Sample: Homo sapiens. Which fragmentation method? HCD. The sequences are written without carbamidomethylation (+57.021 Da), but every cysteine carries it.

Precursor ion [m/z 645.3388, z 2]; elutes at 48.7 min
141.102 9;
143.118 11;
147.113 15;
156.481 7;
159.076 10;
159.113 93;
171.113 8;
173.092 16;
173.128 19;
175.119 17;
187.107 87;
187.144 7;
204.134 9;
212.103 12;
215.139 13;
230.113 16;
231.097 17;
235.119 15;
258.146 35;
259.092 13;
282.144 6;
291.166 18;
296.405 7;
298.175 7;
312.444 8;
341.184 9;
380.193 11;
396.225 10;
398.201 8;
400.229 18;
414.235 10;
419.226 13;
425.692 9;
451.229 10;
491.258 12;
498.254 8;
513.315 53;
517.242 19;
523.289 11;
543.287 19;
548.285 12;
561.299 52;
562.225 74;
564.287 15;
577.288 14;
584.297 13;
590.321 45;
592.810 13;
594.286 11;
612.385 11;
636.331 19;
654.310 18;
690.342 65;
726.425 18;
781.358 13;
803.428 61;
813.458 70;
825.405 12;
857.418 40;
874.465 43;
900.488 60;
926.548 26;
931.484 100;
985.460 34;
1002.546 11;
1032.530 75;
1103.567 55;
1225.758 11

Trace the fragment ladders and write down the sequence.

The neutral mass is 1288.663 Da for the 2+ precursor at m/z 645.3388.

Series: y; read from: C-terminus; start: water plus a proton (19.018):
y1 147.113: +128.095 = K
y3 291.166: +144.053 = a mass that would fit G + S
y4 419.226: +128.060 = Q
y6 561.299: +142.073 = a mass that would fit A + A
y7 690.342: +129.043 = E
y8 803.428: +113.086 = L/I
y9 874.465: +71.037 = A
y10 931.484: +57.019 = G
y11 1032.530: +101.046 = T
y12 1103.567: +71.037 = A
Step from the last y ion to MH+: 186.10 = a mass that would fit S + V

b ions read from the N-terminal end; the starting point is a proton (1.007):
b2 187.107: +186.100 = a mass that would fit S + V
b3 258.146: +71.039 = A

What the steps support is [gap 186.100]ATGALE[gap 142.073]Q[gap 144.053]K; they leave the rest open. L is written for L/I.

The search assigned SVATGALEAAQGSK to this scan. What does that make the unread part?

186.100: SV, 186.100 by calculation
142.073: AA, 142.074 by calculation
144.053: GS, 144.053 by calculation
Total: 1288.662 Da calculated, 1288.663 Da from the precursor.

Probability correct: 99%
Peak identities: [(143.118, "VA-CO internal"), (147.113, "y1"), (159.076, "TG internal"), (159.113, "a2"), (171.113, "VA internal"), (173.092, "AT internal"), (187.107, "b2"), (212.103, "ATG-H2O internal"), (230.113, "ATG internal"), (258.146, "b3"), (291.166, "y3"), (341.184, "b4-H2O"), (398.201, "b5-H2O"), (419.226, "y4"), (543.287, "y6-H2O"), (561.299, "y6"), (592.810, "y13-H2O^2+"), (636.331, "precursor-H2O^2+"), (690.342, "y7"), (803.428, "y8"), (874.465, "y9"), (931.484, "y10"), (1032.530, "y11"), (1103.567, "y12")]